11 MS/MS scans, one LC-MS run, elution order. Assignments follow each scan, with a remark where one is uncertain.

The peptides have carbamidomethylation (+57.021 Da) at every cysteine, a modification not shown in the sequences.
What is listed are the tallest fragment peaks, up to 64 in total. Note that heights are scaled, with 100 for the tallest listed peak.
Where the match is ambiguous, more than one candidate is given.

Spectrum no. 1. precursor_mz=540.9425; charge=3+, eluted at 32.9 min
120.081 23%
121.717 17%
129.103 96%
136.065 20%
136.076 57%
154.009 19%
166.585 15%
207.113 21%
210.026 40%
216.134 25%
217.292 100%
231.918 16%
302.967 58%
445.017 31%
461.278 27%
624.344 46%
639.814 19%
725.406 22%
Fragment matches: y1-H2O at 129.103 | immonium Y at 136.076 | y5 at 624.344 | y4 at 461.278 | b2 at 216.134 | immonium F at 120.081 | y6 at 725.406
Suggested sequence: SKQFYNQTYGSR[+14.0157]K [0.90]
Modified residues: methylation on R12; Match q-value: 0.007; Protein match: OTU domain-containing protein 4 (OTUD4, Q01804); Neutral mass: 1619.806 Da

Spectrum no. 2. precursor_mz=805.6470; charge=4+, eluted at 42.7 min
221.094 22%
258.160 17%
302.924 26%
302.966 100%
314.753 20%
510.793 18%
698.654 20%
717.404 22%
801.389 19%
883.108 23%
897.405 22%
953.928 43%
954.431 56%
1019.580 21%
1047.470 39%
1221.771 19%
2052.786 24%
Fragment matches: no ion series assigned
Suggested sequence: no confident match
Neutral mass: 3218.559 Da

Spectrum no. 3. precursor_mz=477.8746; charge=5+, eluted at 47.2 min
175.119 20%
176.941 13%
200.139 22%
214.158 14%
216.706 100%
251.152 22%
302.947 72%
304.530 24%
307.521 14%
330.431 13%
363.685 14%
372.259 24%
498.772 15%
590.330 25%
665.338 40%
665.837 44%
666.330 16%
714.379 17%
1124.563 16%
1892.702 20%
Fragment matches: no ion series assigned
Suggested sequence: no reliable match
Neutral mass: 2384.337 Da

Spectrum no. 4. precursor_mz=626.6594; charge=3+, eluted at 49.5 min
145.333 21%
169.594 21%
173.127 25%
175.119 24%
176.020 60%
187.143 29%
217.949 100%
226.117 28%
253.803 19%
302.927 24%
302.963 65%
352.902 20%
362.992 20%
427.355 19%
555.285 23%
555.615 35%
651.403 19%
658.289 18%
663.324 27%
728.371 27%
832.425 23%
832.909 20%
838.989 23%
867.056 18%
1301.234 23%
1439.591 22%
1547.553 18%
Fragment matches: no ion series assigned
Suggested sequence: unknown
Neutral mass: 1876.956 Da

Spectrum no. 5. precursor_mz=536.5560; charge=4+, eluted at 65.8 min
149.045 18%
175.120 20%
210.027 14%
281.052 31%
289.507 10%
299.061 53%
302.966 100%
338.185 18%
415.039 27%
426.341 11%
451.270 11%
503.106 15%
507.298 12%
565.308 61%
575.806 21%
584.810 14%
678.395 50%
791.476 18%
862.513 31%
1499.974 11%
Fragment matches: y4 at 565.308 | y5 at 678.395 | y7 at 862.513 | b10-H2O++ at 575.806 | y1 at 175.120 | y2 at 338.185 | y6 at 791.476 | b10++ at 584.810 | b4 at 507.298 | y3 at 451.270
Suggested sequence: LHNK[+14.0157]PTFSQTIALLNIYR [0.99]
Modified residues: methylation on K4; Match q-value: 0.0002; Protein match: Splicing factor U2AF 35 kDa subunit (U2AF1, Q01081); Neutral mass: 2142.195 Da

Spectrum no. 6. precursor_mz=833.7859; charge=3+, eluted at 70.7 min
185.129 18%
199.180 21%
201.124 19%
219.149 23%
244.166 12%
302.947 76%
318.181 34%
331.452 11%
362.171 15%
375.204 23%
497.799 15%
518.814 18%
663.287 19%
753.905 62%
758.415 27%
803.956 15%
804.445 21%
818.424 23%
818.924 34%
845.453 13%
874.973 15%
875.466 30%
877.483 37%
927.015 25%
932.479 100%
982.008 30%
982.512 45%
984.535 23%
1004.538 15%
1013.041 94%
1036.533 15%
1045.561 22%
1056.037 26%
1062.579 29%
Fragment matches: no ion series assigned
Suggested sequence: unidentified
Neutral mass: 2498.336 Da

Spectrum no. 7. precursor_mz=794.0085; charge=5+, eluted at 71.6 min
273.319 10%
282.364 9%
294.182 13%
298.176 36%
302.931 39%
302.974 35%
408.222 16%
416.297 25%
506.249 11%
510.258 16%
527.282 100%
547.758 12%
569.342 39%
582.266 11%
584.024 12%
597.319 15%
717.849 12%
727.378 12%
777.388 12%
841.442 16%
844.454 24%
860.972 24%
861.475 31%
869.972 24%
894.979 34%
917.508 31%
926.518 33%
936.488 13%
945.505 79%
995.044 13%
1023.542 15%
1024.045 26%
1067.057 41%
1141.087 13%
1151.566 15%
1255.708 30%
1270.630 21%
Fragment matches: no ion series assigned
Suggested sequence: no confident match
Neutral mass: 3965.006 Da

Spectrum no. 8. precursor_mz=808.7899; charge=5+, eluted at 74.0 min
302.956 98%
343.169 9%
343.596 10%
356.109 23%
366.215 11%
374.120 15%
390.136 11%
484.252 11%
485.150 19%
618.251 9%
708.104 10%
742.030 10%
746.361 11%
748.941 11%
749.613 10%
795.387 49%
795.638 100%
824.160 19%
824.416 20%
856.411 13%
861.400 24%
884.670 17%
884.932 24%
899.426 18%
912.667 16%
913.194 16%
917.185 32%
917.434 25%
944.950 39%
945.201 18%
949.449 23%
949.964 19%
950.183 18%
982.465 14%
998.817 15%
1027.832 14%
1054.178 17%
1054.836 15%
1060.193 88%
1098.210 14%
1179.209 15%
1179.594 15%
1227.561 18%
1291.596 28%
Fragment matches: no ion series assigned
Suggested sequence: unidentified
Neutral mass: 4038.913 Da

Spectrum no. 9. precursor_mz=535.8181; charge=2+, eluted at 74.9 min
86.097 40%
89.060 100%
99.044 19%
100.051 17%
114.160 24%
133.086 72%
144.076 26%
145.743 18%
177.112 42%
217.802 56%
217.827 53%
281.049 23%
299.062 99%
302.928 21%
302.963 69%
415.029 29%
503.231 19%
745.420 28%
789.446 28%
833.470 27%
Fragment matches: no ion series assigned
Suggested sequence: no peptide assigned
Neutral mass: 1069.622 Da

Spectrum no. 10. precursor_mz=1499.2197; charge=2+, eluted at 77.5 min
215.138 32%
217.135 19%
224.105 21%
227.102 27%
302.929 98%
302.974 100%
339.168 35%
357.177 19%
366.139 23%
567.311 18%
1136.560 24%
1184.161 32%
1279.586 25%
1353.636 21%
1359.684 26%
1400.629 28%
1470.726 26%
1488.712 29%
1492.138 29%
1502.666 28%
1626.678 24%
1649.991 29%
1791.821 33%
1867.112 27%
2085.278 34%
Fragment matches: no ion series assigned
Suggested sequence: none found
Neutral mass: 2996.425 Da

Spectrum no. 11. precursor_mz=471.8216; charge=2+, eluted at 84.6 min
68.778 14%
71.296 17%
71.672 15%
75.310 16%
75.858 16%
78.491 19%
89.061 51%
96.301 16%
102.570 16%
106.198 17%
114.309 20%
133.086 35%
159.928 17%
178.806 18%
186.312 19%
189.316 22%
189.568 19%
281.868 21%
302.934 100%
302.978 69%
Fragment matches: no ion series assigned
Suggested sequence: unidentified
Neutral mass: 941.629 Da

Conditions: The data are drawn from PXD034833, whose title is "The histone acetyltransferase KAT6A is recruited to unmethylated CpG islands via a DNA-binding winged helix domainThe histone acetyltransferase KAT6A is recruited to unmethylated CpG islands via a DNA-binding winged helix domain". The sample was obtained from Homo sapiens. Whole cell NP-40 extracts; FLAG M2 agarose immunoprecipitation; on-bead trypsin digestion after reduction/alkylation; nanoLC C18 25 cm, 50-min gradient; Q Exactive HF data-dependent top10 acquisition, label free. Experimental condition: strain: HEK293; material: cells; extract: FLAG immunoprecipitation. Enzyme: trypsin. Instrument and fragmentation method: Q Exactive HF, HCD.